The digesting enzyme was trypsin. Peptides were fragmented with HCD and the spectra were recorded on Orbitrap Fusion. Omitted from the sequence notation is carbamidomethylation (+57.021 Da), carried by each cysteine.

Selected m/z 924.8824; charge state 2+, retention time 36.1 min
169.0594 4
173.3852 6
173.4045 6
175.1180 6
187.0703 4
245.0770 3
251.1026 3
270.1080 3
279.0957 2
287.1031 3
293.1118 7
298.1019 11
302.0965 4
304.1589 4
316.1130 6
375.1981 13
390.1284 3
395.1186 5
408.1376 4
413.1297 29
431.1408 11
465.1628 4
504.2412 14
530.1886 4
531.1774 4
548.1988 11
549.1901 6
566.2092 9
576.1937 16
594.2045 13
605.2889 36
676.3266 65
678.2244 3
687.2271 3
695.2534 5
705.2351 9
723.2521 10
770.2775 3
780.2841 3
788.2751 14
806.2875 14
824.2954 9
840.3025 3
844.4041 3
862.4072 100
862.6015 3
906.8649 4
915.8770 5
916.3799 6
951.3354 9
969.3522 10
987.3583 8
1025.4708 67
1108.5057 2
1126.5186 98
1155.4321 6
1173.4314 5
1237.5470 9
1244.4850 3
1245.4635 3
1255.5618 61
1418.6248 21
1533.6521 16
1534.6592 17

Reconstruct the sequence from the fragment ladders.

The precursor ion (m/z 924.8824, charge 2+) has a neutral mass of 1847.750 Da.

The y ions, taken from the C-terminus, build up from water plus a proton (19.018):
y1 175.1180: +156.1002 = R
y2 304.1589: +129.0409 = E
y3 375.1981: +71.0392 = A
y4 504.2412: +129.0431 = perhaps E
y5 605.2889: +101.0477 = T
y6 676.3266: +71.0377 = A
y7 862.4072: +186.0806 = W
y8 1025.4708: +163.0636 = Y
y9 1126.5186: +101.0478 = T
y10 1255.5618: +129.0432 = E
y11 1418.6248: +163.0630 = Y
y12 1533.6521: +115.0273 = D
MH+ exceeds the last y ion by 315.11, corresponding to a gap that could be E + W

From the N-terminus, the b series, with one proton (1.007) as its origin:
b(n) 187.0703: +186.0630 = a gap that could be W, or A + D, or E + G
b(n) 316.1130: +129.0427 = E
b(n) 431.1408: +115.0278 = D
b(n) 594.2045: +163.0637 = Y
b(n) 723.2521: +129.0476 = E
b(n) 824.2954: +101.0433 = T
b(n) 987.3583: +163.0629 = Y
b(n) 1173.4314: +186.0731 = W
b(n) 1244.4850: +71.0536 = A

What the steps support is [gap 186.0630]EDYETYWAT[gap 129.0431]AER; they leave the rest open.

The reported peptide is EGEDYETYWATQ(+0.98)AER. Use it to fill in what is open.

EG accounts for the 186.0630 gap (calc. 186.064).
Q(+0.98) accounts for the 129.0431 gap (calc. 129.043).
Its calculated mass is 1847.749 Da, and the precursor gives 1847.750.

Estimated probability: 99%
Matched peaks: 862.4072 y7 | 1126.5186 y9 | 1025.4708 y8 | 676.3266 y6 | 1255.5618 y10 | 605.2889 y5 | 413.1297 b4-H2O | 1418.6248 y11 | 1534.6592 y12 isotope | 576.1937 b5-H2O | 1533.6521 y12 | 806.2875 b7-H2O | 504.2412 y4 | 594.2045 b5 | 375.1981 y3 | 431.1408 b4 | 298.1019 b3-H2O | 969.3522 b8-H2O | 723.2521 b6 | 1237.5470 y10-H2O | 566.2092 a5 | 705.2351 b6-H2O | 824.2954 b7 | 987.3583 b8 | 293.1118 internal YE | 316.1130 b3 | 916.3799 prec-H2O^2 isotope | 175.1180 y1 | 1155.4321 b9-H2O | 1173.4314 b9 | 915.8770 prec-H2O^2 | 695.2534 a6 | 304.1589 y2 | 408.1376 internal EDY | 169.0594 b2-H2O | 302.0965 internal GED | 465.1628 internal GEDY | 187.0703 b2 | 1244.4850 b10 | 251.1026 internal DY-CO | 844.4041 y7-H2O | 390.1284 internal EDY-H2O | 245.0770 internal ED | 279.0957 internal DY | 1108.5057 y9-H2O